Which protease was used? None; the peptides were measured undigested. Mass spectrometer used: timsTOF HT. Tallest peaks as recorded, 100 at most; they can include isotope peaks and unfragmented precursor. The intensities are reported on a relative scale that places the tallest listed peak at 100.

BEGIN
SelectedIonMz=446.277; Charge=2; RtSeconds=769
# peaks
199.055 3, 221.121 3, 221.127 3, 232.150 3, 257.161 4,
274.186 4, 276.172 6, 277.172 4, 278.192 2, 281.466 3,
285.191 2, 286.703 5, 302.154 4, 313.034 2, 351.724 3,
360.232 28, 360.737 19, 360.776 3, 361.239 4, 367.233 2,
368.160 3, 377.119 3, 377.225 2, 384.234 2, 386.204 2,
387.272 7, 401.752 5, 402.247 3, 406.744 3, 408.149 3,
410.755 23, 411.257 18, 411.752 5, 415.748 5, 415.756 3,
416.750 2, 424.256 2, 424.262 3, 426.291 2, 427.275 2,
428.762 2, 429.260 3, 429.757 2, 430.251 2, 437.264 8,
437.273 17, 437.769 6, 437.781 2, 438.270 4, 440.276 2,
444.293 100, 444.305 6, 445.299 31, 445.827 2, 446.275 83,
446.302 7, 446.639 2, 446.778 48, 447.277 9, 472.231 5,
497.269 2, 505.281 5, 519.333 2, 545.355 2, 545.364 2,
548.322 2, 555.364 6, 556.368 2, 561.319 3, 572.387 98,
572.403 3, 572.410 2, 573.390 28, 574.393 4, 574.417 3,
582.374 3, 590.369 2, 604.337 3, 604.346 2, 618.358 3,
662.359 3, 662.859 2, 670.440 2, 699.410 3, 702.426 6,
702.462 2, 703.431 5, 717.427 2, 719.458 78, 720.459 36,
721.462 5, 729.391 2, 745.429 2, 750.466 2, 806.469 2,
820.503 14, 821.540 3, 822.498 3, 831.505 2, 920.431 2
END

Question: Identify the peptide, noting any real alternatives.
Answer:
  ATFKGIVR 99%

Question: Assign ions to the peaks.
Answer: y2-NH3+ at 257.16; y2+ at 274.19; internal FK at 276.17; b3-H2O+ at 302.15; y6-NH3++ at 351.72; y6++ at 360.23; y6++ iso1 at 360.74; y6++ iso2 at 361.24; y3+ at 387.27; y7-H2O++ at 401.75; y7-NH3++ at 402.25; y7++ at 410.76; y7++ iso1 at 411.26; b4-H2O+ at 430.25; p-H2O++ at 437.27; y4+ at 444.29; y4+ iso1 at 445.30; p++ at 446.28; y4+ iso2 at 446.30; p++ iso1 at 446.78; p++ iso2 at 447.28; b5+ at 505.28; y5-NH3+ at 555.36; y5-NH3+ iso1 at 556.37; y5+ at 572.39; y5+ iso1 at 573.39; y5+ iso2 at 574.39; a6+ at 590.37; b6+ at 618.36; b7-H2O+ at 699.41; y6-NH3+ at 702.43; y6-NH3+ iso1 at 703.43; b7+ at 717.43; y6+ at 719.46; y6+ iso1 at 720.46; y6+ iso2 at 721.46; y7+ at 820.50